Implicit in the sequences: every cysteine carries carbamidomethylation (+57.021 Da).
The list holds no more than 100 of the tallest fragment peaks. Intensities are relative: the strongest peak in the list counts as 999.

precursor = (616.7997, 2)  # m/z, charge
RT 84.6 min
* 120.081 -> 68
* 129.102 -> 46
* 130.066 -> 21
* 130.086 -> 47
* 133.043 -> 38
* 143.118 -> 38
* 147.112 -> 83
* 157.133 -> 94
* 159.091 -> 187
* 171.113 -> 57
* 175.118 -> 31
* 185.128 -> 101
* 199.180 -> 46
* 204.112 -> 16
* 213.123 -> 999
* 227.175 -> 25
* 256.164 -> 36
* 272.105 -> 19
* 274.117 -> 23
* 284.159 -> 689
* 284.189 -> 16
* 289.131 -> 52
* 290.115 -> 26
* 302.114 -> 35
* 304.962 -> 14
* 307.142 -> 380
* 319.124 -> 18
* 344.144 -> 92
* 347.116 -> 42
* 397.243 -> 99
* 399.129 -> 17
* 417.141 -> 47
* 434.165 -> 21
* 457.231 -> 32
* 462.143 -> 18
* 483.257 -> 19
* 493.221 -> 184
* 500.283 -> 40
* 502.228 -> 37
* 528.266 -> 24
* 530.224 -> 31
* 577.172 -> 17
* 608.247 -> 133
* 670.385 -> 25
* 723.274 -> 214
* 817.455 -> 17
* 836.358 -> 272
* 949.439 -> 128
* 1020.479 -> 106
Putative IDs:
  [Acetyl]-AVALLDDWCK	99%
Modified residues: acetylation on the N-terminus; Calculated mass: 1231.5907 Da; Intensity explained: 90%; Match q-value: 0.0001; Protein match: Paraneoplastic antigen-like protein 5 (Pnma5, Q5DTT8); Residues: 2-11; Observed mass: 1231.585 Da; Residues the ladder does not order: A1-V2
Annotated peaks:
213.123,b2
284.159,b3
307.142,y2
836.358,y6
723.274,y5
159.091,imm W
493.221,y3
608.247,y4
949.439,y7
1020.479,y8
185.128,a2
397.243,b4
344.144,int. LDD
147.112,y1
171.113,int. VA
289.131,y2-H2O
417.141,int. DDW
130.086,y1-NH3
129.102,y1-H2O
199.180,int. LL-CO
347.116,int. WC
143.118,int. VA-CO
133.043,imm C(cam)
502.228,y8-NH3++
256.164,a3
302.114,int. DW
457.231,int. LLDD
530.224,int. LDDW
290.115,y2-NH3
227.175,int. LL
274.117,int. DW-CO
462.143,int. DWC
577.172,int. DDWC

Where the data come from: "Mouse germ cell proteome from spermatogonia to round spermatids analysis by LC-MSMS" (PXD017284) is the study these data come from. Species: Mus musculus. Recorded for this sample: material: male germ cells; fraction: fraction 3. Digest: trypsin. Instrument = Q Exactive HF; fragmentation = HCD.